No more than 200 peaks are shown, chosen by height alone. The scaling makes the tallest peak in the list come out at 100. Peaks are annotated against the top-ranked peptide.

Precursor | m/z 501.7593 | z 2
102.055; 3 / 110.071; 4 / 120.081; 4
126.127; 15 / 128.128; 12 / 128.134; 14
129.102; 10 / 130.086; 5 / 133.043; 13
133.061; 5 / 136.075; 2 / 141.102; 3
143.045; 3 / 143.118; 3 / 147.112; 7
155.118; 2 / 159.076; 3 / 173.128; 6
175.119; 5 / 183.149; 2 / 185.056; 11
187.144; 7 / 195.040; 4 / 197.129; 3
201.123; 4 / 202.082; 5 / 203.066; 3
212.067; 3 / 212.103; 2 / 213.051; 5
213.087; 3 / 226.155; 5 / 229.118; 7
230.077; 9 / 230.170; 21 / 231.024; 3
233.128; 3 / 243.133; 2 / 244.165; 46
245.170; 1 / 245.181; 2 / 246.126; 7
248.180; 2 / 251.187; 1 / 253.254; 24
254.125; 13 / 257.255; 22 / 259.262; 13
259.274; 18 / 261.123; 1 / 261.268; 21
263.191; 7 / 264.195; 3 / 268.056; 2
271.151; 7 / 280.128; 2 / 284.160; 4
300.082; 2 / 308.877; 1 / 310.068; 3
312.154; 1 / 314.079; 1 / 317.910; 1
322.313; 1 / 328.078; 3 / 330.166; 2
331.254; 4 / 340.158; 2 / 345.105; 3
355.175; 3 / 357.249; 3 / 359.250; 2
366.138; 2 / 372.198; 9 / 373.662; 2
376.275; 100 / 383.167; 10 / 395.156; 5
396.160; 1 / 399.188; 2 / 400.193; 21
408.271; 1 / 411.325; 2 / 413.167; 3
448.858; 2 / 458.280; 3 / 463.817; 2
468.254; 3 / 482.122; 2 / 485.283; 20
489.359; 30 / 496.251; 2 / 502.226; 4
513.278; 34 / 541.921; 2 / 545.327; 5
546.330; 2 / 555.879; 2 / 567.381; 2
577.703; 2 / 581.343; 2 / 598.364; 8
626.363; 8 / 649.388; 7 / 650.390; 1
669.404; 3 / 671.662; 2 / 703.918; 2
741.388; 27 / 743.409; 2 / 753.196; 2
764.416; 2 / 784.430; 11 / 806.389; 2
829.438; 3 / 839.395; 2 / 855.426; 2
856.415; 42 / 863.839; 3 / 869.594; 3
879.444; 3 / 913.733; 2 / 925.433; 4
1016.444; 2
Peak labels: 244.165 is y2; 129.102 is y1-H2O; 230.077 is b2; 147.112 is y1; 545.327 is y5; 226.155 is y2-H2O; 202.082 is a2; 213.051 is b2-NH3; 130.086 is y1-NH3; 212.067 is b2-H2O; 345.105 is b3; 357.249 is y3; 328.078 is b3-NH3; 546.330 is y5 13C; 245.170 is y2 13C
Proposed peptides:
  DNDLTSLPK - 98%
PTMs: none | Explained intensity: 13% | Residues the ladder does not order: D1-N2, T5-S6

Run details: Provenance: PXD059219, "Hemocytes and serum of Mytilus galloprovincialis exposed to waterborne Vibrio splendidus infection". Sample source (organism): Mytilus galloprovincialis. Conditions of this sample: run type: fraction series; material: hemocytes; tmt mix: 5 control and 5 Vibrio splendidus infected pools; fraction: high pH fraction 1. The peptides result from digestion with trypsin. The mass spectrometer was LTQ Orbitrap Elite.